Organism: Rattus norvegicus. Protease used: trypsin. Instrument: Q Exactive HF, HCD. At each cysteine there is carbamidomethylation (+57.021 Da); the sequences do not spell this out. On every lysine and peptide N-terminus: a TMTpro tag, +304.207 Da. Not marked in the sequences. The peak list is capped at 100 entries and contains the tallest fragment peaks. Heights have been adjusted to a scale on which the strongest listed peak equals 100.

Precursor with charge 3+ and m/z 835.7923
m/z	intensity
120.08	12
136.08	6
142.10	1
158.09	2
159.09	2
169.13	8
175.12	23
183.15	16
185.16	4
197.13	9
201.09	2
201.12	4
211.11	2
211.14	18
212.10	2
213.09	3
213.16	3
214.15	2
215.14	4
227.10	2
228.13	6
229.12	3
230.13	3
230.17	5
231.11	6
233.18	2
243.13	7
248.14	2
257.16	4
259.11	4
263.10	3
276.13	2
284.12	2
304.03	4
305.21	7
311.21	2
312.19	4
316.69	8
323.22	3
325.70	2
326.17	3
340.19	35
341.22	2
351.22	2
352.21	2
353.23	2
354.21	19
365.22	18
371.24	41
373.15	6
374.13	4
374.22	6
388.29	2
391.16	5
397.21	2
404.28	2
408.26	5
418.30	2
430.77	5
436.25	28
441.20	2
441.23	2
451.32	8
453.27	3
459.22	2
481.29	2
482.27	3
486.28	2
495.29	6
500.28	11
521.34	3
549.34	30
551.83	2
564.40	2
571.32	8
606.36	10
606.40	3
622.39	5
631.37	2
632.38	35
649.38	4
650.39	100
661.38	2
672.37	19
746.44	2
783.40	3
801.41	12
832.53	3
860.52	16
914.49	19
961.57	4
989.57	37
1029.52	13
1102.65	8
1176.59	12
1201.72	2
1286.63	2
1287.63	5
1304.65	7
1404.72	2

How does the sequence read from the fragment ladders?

The 3+ precursor at m/z 835.7923 corresponds to a neutral mass of 2504.355 Da.

y fragments, read from the C-terminus, starting with one water and one proton (19.018):
y1 175.12: +156.10 = R
y3 371.24: +196.12 = a gap (could be P + V, in either order)
y4 500.28: +129.04 = E
y5 571.32: +71.04 = A
y6 672.37: +101.05 = T
y7 801.41: +129.04 = E
y8 914.49: +113.08 = L/I
y9 1029.52: +115.03 = D
y10 1176.59: +147.07 = F
y11 1304.65: +128.06 = Q
Gap from the last y ion to MH+: 1200.71 = an unresolved gap

The b-ion series, read from the N-terminus, with a start of 1.007 (one proton):
b1 436.25: +435.24 = M with the terminal +304.21
b2 549.34: +113.09 = L/I
b3 650.39: +101.05 = T
b5 860.52: +210.13 = a gap (could be L/I + P, in either order)
b6 989.57: +129.05 = E
b7 1102.65: +113.08 = L/I
b8 1201.72: +99.07 = V

From these steps alone: MLT[gap 210.13]ELVQFDLETAE[gap 196.12]R. Mass does not tell L from I, so L stands for either.

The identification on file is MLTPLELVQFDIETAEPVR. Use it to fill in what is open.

210.13: PL, 210.137 by calculation
196.12: PV, 196.121 by calculation
Its calculated mass is 2504.352 Da, and the precursor gives 2504.355.

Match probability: 0.99
Identified fragments: y1 (175.12) | y3 (371.24) | y4 (500.28) | y5 (571.32) | y6 (672.37) | y7 (801.41) | y8 (914.49) | y9 (1029.52) | y10 (1176.59) | y11 (1304.65) | b1 (436.25) | b2 (549.34) | b3 (650.39) | b5 (860.52) | b6 (989.57) | b7 (1102.65) | b8 (1201.72) | y1-NH3 (158.09) | y2-NH3 (257.16) | y3-H2O (353.23) | y3-NH3 (354.21) | y4-H2O (482.27) | y7-H2O (783.40) | y11-H2O (1286.63) | y11-NH3 (1287.63) | b3-H2O (632.38) | a1 (408.26) | a2 (521.34) | a3 (622.39) | a5 (832.53) | a6 (961.57) | PV-CO internal (169.13) | PL-CO internal (183.15) | LV-CO internal (185.16) | PV internal (197.13) | AE internal (201.09) | DI-CO internal (201.12) | PL internal (211.14) | LV internal (213.16) | LT internal (215.14) | EP internal (227.10) | VQ internal (228.13) | DI internal (229.12) | LE internal (243.13) | QF-CO internal (248.14) | FD internal (263.10) | QF internal (276.13) | LTP internal (312.19) | EPV internal (326.17) | PLE internal (340.19) | LVQ internal (341.22) | QFD internal (391.16) | AEPV internal (397.21) | TPLE internal (441.23) | PLEL internal (453.27) | Imm-F (120.08) | tag ion (305.21)